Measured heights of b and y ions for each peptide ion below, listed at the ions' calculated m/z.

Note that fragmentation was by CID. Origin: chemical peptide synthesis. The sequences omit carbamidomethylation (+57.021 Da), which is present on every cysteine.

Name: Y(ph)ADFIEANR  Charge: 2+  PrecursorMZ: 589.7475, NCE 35
175.119 2 y1
289.162 4 y2
315.074 13 b2
360.199 11 y3
375.201 10 y6 2+
430.101 5 b3
432.714 1 y7 2+
468.233 2 y8 2+
489.242 100 y4
577.169 13 b4
602.326 20 y5
690.253 21 b5
749.394 11 y6
819.296 8 b6
864.421 10 y7
890.333 5 b7
1004.376 3 b8

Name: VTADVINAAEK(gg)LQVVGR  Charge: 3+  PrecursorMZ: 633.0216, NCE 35
201.123 3 b2
232.140 4 y2
331.209 6 y3
387.187 3 b4
430.277 9 y4
457.283 4 y7 2+
486.256 5 b5
521.804 2 y8 2+
557.322 3 y9 2+
558.336 13 y5
592.841 3 y10 2+
599.340 3 b6
613.822 3 b11 2+
649.862 7 y11 2+
670.364 3 b12 2+
671.420 4 y6
706.404 16 y12 2+
713.383 1 b7
734.394 6 b13 2+
755.939 6 y13 2+
783.928 4 b14 2+
784.420 5 b8
813.452 9 y14 2+
833.462 3 b15 2+
848.971 100 y15 2+
855.457 2 b9
899.495 11 y16 2+
984.500 1 b10

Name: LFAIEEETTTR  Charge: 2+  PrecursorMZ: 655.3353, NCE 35
261.160 31 b2
276.167 6 y2
332.197 38 b3
377.214 13 y3
433.199 1 y7 2+
445.281 17 b4
478.262 20 y4
489.741 1 y8 2+
525.259 9 y9 2+
574.324 13 b5
598.793 6 y10 2+
607.305 20 y5
703.366 7 b6
736.347 42 y6
832.409 10 b7
865.390 100 y7
933.456 7 b8
978.474 38 y8
1034.504 3 b9
1049.511 70 y9
1135.552 1 b10
1196.579 1 y10

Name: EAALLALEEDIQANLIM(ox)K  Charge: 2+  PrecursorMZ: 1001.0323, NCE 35
294.148 11 y2
385.208 5 b4
407.232 44 y3
498.292 14 b5
520.316 38 y4
531.287 4 y9 2+
569.329 36 b6
595.808 4 y10 2+
634.359 72 y5
660.329 6 y11 2+
682.413 36 b7
705.396 100 y6
716.871 3 y12 2+
752.390 2 y13 2+
808.932 7 y14 2+
811.456 37 b8
833.455 96 y7
865.474 6 y15 2+
900.992 15 y16 2+
936.511 30 y17 2+
940.499 33 b9
946.539 37 y8
1055.526 48 b10
1061.566 49 y9
1168.610 72 b11
1190.609 69 y10
1296.668 56 b12
1319.651 68 y11
1367.705 62 b13
1432.735 48 y12
1481.748 33 b14
1503.772 33 y13
1594.832 48 b15
1616.856 13 y14
1707.916 28 b16
1729.940 2 y15
1854.952 10 b17